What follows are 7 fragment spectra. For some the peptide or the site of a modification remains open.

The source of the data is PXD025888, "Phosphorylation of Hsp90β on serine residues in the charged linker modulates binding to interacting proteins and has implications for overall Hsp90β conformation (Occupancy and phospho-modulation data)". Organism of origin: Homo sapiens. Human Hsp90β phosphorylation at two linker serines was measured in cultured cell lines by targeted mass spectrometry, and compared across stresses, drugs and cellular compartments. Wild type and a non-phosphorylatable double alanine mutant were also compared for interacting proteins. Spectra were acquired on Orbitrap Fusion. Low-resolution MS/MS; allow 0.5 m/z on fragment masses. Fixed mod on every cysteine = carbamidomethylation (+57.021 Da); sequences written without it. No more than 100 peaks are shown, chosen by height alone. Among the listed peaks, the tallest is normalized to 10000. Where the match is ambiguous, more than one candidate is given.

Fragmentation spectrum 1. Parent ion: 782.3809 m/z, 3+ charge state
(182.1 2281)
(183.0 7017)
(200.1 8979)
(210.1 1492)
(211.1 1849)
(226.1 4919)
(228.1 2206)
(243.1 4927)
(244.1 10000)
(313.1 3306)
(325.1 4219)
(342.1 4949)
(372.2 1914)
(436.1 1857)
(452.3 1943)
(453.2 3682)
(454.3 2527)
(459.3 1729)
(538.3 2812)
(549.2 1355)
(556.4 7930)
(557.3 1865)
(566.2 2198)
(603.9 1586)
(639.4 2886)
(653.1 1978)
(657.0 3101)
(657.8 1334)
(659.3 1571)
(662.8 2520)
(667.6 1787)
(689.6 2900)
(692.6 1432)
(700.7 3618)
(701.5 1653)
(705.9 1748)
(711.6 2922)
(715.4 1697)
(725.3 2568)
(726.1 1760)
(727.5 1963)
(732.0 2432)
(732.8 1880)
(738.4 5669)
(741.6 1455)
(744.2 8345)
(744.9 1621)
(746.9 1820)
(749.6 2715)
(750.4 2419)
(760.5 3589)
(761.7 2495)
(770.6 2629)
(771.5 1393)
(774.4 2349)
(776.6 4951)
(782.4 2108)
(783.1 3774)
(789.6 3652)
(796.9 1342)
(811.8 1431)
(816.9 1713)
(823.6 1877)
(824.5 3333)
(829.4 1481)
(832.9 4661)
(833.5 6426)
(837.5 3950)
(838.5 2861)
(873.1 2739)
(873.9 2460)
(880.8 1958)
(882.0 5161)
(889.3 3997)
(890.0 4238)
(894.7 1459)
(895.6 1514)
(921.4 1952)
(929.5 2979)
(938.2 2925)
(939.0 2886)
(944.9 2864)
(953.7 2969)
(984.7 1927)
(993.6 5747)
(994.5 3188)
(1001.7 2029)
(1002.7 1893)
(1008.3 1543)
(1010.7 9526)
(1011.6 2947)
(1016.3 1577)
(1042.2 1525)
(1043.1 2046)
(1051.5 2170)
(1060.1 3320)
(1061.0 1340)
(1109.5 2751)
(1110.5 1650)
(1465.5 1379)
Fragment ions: a2 = 200.1, b2-H2O = 210.1, b2-NH3 = 211.1, y2-H2O = 226.1, b2 = 228.1, y2 = 244.1, b3 = 342.1, y3 = 372.2, b4-H2O = 452.3, y4 = 459.3, y5-H2O = 538.3, y5 = 556.4, y5 iso1 = 557.3, y6-H3PO4 = 639.4, y12-H3PO4 2+ = 657.0, y12 2+ = 705.9, b7 = 727.5, b14-H2O 2+ = 732.0, y13 2+ = 774.4, precursor-H2O 3+ = 776.6, y15-H3PO4 2+ = 789.6, y16 2+ = 882.0, y8-H3PO4 or b16 2+ = 895.6, y18-H3PO4 2+ = 953.7, y8 = 993.6, y8 iso1 = 994.5, y19-H3PO4 2+ or y9-H3PO4 = 1010.7, y20 2+ = 1109.5
Candidate: QVNQISGAHNTSDKQT[Phospho]PSKPK, 80%; or QVNQISGAHNTSDKQTPS[Phospho]KPK, 10%; or QVNQISGAHNTS[Phospho]DKQTPSKPK, 5%
Localization is not certain.
Source protein: Denticleless protein homolog (DTL, Q9NZJ0)
Species: Homo sapiens

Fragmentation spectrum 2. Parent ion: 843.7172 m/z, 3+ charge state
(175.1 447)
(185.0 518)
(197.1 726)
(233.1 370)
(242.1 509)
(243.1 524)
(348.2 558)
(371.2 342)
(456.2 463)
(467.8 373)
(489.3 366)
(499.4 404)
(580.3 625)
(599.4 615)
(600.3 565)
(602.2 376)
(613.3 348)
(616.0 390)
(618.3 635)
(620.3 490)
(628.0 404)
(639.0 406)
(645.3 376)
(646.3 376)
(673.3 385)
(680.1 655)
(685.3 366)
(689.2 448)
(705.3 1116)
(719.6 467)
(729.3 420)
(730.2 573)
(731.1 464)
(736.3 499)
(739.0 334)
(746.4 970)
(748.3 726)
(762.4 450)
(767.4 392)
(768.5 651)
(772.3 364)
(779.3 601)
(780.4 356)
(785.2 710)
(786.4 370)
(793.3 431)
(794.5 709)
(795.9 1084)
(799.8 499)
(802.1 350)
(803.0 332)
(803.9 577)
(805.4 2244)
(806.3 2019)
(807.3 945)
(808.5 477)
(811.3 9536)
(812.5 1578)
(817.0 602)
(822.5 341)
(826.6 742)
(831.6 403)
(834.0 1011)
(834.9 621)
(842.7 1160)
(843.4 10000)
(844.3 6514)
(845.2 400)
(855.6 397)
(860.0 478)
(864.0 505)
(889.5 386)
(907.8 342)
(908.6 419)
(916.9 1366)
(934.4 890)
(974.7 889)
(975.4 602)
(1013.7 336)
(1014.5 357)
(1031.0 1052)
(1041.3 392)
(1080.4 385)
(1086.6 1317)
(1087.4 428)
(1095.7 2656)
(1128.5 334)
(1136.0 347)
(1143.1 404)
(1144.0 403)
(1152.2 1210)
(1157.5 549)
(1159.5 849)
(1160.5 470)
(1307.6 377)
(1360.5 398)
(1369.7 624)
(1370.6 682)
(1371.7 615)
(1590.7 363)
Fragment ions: y1 = 175.1, b2 = 242.1, b3 = 371.2, y4 = 489.3, b5 = 599.4, y5 = 618.3, y6 = 705.3, y13-H3PO4 2+ = 746.4, precursor-H3PO4 3+ = 811.3, y15-H3PO4 2+ = 860.0, b15-H3PO4 2+ = 864.0, y16-H3PO4 2+ = 916.9, y8 = 934.4, y17-H3PO4 2+ = 974.7, y18-H3PO4 2+ = 1031.0, y19-H3PO4 2+ = 1095.7, y20-H3PO4 2+ = 1152.2, y11 = 1307.6, y14-H3PO4 = 1590.7
Candidate: KIEIDNKVS[Phospho]DEEDKTSEGQER, 98%
Bond coverage: 9 of 20
Source protein: Centromere protein C (CENPC, Q03188)
Species: Homo sapiens
Residues whose order the peaks leave open: K1-I2, I4-D5, N6-D10, E11-D13, K14-T15, G18-E20

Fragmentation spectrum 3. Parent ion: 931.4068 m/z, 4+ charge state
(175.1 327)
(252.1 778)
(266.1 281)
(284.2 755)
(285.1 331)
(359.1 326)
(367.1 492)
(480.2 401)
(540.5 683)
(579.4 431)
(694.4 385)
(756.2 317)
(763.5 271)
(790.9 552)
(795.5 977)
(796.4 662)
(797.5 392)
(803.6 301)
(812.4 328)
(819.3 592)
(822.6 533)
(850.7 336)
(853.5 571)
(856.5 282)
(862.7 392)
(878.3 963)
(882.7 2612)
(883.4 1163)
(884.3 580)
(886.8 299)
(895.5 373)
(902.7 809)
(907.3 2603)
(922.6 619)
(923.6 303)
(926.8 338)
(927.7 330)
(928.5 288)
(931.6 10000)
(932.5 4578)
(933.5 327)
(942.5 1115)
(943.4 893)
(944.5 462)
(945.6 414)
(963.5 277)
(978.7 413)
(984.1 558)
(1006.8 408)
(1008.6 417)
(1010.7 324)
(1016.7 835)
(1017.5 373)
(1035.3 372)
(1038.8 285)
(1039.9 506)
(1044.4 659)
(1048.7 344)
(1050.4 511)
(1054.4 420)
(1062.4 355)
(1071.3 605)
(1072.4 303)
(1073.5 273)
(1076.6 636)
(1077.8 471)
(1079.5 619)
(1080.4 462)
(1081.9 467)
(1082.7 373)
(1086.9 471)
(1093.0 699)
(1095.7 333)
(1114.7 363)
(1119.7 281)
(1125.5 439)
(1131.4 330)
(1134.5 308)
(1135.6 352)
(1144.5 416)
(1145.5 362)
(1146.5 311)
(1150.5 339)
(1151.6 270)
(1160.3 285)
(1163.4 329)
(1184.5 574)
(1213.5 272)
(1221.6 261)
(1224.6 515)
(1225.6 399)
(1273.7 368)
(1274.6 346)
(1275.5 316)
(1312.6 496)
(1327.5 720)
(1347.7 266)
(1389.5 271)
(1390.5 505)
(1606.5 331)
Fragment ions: b2 = 252.1, y2-H2O = 266.1, y2 = 284.2, b3 = 367.1, b4 = 480.2, b5 = 579.4, b6 = 694.4, y9 = 795.5, b8-H3PO4 = 878.3, b16-H3PO4 2+ = 895.5, precursor-H3PO4 4+ = 907.3, y10 = 942.5, b18 2+ = 1044.4, y11 = 1079.5, b20-H3PO4 2+ = 1095.7, b20 2+ = 1144.5, y12 = 1150.5, y12 iso1 = 1151.6, b10-H2O = 1160.3, y13 = 1221.6
Candidate: HNDIVDS[Phospho]DSDAEDRGT[Phospho]LSAELTAAHFGGGGGLLHK, 35%; or HNDIVDS[Phospho]DS[Phospho]DAEDRGTLSAELTAAHFGGGGGLLHK, 25%; or HNDIVDS[Phospho]DSDAEDRGTLS[Phospho]AELTAAHFGGGGGLLHK, 20%; or HNDIVDSDS[Phospho]DAEDRGT[Phospho]LSAELTAAHFGGGGGLLHK, 10%
Localization is not certain.
Source protein: Nucleolar protein 14 (NOP14, P78316)
Species: Homo sapiens

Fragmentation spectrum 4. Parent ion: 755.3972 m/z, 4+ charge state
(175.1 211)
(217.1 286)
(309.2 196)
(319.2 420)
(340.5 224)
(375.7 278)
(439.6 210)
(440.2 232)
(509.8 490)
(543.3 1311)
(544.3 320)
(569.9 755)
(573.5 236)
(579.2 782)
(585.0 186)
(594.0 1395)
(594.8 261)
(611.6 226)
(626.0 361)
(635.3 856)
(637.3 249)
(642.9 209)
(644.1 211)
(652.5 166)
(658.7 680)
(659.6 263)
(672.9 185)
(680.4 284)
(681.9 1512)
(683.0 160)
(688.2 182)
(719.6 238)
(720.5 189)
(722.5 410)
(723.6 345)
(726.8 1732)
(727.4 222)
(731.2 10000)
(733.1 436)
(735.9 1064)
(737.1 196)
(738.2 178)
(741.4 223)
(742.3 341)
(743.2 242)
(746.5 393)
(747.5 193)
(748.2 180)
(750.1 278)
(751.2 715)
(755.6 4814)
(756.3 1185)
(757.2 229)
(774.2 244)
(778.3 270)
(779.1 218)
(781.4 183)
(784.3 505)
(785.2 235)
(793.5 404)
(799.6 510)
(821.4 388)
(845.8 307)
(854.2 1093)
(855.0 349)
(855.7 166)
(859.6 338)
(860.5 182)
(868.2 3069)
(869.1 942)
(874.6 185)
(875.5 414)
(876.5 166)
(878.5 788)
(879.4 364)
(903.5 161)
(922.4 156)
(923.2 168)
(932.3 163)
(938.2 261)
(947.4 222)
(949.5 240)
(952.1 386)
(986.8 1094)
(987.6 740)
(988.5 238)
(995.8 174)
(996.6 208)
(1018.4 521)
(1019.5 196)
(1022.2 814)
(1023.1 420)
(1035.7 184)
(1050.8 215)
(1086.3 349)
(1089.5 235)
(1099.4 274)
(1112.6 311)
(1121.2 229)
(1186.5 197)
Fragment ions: y1 = 175.1, y5 = 543.3, y5 iso1 = 544.3, y12-H3PO4 2+ = 594.0, b18 3+ = 635.3, b6 = 637.3, y6 = 680.4, b20-H3PO4 3+ = 681.9, precursor-H3PO4 4+ = 731.2, b14 2+ = 735.9, b15 2+ = 799.6, b8 = 821.4, b16 2+ = 868.2, y8 = 878.5, y8 iso1 = 879.4, y18-H3PO4 2+ = 938.2, y9-H3PO4 = 947.4, b9 = 949.5, b18 2+ = 952.1, y19-H3PO4 2+ or y18 2+ = 986.8, b20-H3PO4 2+ = 1022.2, y21-H3PO4 2+ = 1086.3, y11-H3PO4 = 1089.5, b22-H3PO4 2+ = 1121.2
Candidate: RGHSAQIAKPIRPGQHPAAS[Phospho]PTHPSAIR, 99%
Bond coverage: 11 of 27
Source protein: Kinesin-1 heavy chain (KIF5B, P33176)
Species: Homo sapiens
Residues whose order the peaks leave open: R1-Q6, I7-A8, P10-G14, P17-A18, A19-S20, P21-T22, P24-I27

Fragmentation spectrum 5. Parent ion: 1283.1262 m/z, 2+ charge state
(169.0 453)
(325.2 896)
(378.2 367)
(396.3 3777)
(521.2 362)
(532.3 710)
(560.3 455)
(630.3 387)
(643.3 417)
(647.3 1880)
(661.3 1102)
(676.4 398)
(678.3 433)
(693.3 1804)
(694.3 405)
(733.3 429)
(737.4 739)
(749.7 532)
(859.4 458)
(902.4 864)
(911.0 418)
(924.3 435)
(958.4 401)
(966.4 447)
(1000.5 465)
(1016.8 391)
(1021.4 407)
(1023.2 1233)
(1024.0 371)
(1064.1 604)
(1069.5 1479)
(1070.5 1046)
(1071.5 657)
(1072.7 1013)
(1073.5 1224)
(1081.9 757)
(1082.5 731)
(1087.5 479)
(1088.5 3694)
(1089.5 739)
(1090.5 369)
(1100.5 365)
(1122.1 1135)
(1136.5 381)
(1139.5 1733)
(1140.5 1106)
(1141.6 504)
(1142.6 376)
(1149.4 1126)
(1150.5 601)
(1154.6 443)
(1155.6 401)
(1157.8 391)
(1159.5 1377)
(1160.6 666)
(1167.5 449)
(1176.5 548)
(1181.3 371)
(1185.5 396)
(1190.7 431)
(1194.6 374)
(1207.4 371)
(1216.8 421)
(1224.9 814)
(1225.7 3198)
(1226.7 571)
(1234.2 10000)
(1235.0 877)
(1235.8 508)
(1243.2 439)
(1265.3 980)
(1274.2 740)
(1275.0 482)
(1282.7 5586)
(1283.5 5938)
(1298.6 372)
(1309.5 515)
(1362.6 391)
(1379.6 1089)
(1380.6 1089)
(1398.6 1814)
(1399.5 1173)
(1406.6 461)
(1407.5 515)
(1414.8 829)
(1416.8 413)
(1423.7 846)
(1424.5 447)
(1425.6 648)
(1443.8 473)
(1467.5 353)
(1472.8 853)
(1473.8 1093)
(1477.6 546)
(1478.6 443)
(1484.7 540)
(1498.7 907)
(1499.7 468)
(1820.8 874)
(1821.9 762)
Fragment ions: y4-H2O = 378.2, y4 = 396.3, y5 = 532.3, b6-NH3 = 630.3, y6-H2O = 643.3, b6 = 647.3, y6 = 661.3, y8-H2O = 859.4, y18-H2O 2+ = 902.4, y19-H3PO4 2+ = 911.0, b9 = 1000.5, b10-H3PO4 = 1069.5, y21 2+ or y22-H3PO4 2+ = 1073.5, y11 = 1088.5, y11 iso1 = 1089.5, y22 2+ = 1122.1, a10 = 1139.5, b10-H2O = 1149.4, y12 = 1159.5, y12 iso1 = 1160.6, b10 = 1167.5, y24 2+ = 1225.7, precursor-H3PO4 2+ = 1234.2, precursor-H2O 2+ = 1274.2, b14-H3PO4 = 1379.6, y15-H2O = 1380.6, y15 = 1398.6, y15 iso1 = 1399.5, b13 = 1406.6, b14 = 1477.6, b14 iso1 = 1478.6, y19-H3PO4 = 1820.8
Candidate: DK[Label:13C(6)15N(2)]APVQPQQS[Phospho]PAAAPGGTDEK[Label:13C(6)15N(2)]PSGK[Label:13C(6)15N(2)], 99%
Bond coverage: 10 of 24
Source protein: 26S proteasome non-ATPase regulatory subunit 2 (PSMD2, Q13200)
Species: Homo sapiens
Residues whose order the peaks leave open: K2-A3, P4-Q6, P7-Q9, P11-A13, P15-D19, P22-K25

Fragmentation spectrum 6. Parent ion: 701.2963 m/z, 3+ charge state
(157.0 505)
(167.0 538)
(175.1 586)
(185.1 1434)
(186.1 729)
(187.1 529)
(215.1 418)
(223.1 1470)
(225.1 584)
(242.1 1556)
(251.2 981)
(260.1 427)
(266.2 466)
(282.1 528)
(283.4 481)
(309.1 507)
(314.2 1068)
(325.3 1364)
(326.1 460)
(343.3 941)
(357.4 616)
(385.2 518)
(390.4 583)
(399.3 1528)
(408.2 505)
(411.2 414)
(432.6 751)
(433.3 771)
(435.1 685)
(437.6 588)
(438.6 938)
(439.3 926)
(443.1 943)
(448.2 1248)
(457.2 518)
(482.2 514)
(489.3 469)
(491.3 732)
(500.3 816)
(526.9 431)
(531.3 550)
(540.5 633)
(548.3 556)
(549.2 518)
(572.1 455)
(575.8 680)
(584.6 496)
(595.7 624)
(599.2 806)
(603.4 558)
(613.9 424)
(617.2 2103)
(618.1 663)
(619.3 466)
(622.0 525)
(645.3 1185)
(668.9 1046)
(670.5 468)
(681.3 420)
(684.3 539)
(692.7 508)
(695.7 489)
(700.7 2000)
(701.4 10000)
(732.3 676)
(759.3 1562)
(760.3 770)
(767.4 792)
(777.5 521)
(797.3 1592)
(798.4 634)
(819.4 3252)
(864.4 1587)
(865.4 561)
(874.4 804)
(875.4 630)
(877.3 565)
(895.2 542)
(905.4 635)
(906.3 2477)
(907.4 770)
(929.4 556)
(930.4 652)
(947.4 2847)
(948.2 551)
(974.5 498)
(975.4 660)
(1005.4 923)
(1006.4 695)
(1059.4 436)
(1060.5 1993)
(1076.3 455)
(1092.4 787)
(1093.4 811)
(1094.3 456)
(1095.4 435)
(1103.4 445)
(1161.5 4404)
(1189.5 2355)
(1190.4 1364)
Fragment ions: y1 = 185.1, b5-H3PO4 2+ = 309.1, y2 = 314.2, b7-H3PO4 2+ = 408.2, b3 = 411.2, y3 = 443.1, b9-H3PO4 2+ = 500.3, y10 2+ = 595.7, b5-H3PO4 = 617.2, b5-H3PO4 iso1 = 618.1, y5 = 645.3, precursor-H3PO4 3+ = 668.9, y6 = 759.3, y6 iso1 = 760.3, y14-H3PO4 2+ = 797.3, y7 = 906.3, y7 iso1 = 907.4, y8 = 1005.4, y8 iso1 = 1006.4, y9 = 1092.4, y10 = 1189.5, y10 iso1 = 1190.4
Candidate: ER[Label:13C(6)15N(4)]DHS[Phospho]PTPSVFNSDEER[Label:13C(6)15N(4)], 95%
Bond coverage: 10 of 16
Source protein: Pre-mRNA 3'-end-processing factor FIP1 (FIP1L1, Q6UN15)
Species: Homo sapiens
Residues whose order the peaks leave open: E1-D3, H4-T7, S13-D14

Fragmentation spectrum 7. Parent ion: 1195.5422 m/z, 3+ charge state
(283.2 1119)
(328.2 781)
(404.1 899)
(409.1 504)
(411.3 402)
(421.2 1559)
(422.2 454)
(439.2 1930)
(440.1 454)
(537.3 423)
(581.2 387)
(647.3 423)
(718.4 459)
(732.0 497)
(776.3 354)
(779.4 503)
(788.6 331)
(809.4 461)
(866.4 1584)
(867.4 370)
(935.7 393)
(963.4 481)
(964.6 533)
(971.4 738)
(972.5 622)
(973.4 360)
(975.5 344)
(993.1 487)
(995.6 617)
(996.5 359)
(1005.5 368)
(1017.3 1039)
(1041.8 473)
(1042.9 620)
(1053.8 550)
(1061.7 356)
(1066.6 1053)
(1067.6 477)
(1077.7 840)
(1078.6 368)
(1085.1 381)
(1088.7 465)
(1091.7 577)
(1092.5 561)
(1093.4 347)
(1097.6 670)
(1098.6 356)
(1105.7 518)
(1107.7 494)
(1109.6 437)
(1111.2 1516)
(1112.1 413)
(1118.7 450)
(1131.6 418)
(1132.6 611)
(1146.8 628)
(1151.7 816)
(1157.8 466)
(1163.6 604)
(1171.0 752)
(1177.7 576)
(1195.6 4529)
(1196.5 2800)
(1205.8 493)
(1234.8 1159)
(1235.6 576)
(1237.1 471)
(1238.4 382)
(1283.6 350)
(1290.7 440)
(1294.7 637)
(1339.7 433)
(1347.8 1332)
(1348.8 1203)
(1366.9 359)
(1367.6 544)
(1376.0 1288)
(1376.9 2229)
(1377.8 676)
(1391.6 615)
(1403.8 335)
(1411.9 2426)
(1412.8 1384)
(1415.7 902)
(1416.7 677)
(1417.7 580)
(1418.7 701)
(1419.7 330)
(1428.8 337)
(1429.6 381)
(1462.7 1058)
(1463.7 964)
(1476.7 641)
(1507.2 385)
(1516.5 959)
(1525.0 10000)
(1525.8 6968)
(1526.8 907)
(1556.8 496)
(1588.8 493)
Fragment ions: b4 = 409.1, b5-H3PO4 = 439.2, b5-H3PO4 iso1 = 440.1, b5 = 537.3, y8 = 809.4, y9 = 866.4, y9 iso1 = 867.4, y10 = 995.6, y10 iso1 = 996.5, y31 3+ or b20-H2O 2+ = 1017.3, b22-H3PO4 2+ = 1061.7, y11 = 1066.6, y11 iso1 = 1067.6, b24-H3PO4 2+ = 1146.8, y25 2+ = 1234.8, y13 = 1294.7, b28-H3PO4 2+ = 1339.7, y27 2+ = 1347.8, y28 2+ = 1376.0, y29 2+ = 1411.9, y15 = 1462.7, y15 iso1 = 1463.7, y31 2+ = 1525.0, y32 2+ = 1588.8
Candidate: SS[Phospho]PGQPEAGPEGAQER[Label:13C(6)15N(4)]PSQAAPAVEAEGPGSSQAPR[Label:13C(6)15N(4)], 70%; or S[Phospho]SPGQPEAGPEGAQER[Label:13C(6)15N(4)]PSQAAPAVEAEGPGSSQAPR[Label:13C(6)15N(4)], 25%
Localization is not certain.
Source protein: Alpha-taxilin (TXLNA, P40222)
Species: Homo sapiens